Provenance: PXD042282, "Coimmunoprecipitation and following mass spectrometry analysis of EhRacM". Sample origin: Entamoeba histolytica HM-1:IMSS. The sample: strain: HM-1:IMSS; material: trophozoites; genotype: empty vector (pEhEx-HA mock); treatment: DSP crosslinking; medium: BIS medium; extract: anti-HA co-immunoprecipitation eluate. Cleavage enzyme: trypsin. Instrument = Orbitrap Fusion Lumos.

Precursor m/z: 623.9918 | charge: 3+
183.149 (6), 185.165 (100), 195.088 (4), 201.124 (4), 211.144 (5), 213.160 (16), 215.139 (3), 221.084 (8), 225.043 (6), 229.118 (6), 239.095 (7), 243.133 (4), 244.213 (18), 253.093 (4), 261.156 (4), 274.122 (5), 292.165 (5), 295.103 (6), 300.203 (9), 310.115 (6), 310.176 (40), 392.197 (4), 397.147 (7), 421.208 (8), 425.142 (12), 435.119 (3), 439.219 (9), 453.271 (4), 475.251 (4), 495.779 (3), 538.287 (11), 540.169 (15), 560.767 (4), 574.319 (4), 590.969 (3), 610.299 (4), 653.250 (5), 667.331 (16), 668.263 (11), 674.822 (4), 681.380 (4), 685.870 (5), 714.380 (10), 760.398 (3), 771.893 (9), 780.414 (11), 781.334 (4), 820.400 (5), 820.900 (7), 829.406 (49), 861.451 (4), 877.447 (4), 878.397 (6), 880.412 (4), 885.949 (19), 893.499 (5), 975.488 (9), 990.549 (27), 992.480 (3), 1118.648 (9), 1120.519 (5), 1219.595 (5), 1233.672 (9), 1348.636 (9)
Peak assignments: 183.149 int(PL-CO) | 185.165 a2 | 195.088 int(GH) | 201.124 int(ID-CO) | 211.144 int(PL) | 213.160 b2 | 215.139 int(IE-CO) | 229.118 int(ID) | 243.133 int(IE) | 253.093 int(HD) | 292.165 y2-H2O | 310.115 int(DGH) | 310.176 y2 | 421.208 y3-H2O | 425.142 int(DDGH) | 439.219 y3 | 453.271 int(PLIE) | 495.779 y8 2+ | 538.287 y4 | 590.969 y15 3+ | 667.331 y5 | 681.380 int(PLIEVE) | 685.870 y11 2+ | 714.380 y12 2+ | 771.893 y13 2+ | 780.414 y6 | 820.400 y14-H2O 2+ | 820.900 y14-NH3 2+ | 829.406 y14 2+ | 880.412 b8 | 885.949 y15 2+ | 893.499 y7 | 990.549 y8 | 1118.648 y9 | 1233.672 y10
Sequences that fit:
1. VIDDGHDKPLIEVEYK (0.99)
Elemental formula: C84H132N20O28
Calculated monoisotopic mass: 1868.9520 Da
Intensity explained: 71%
Bonds covered: 14 of 15
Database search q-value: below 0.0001
Neutral mass: 1868.954 Da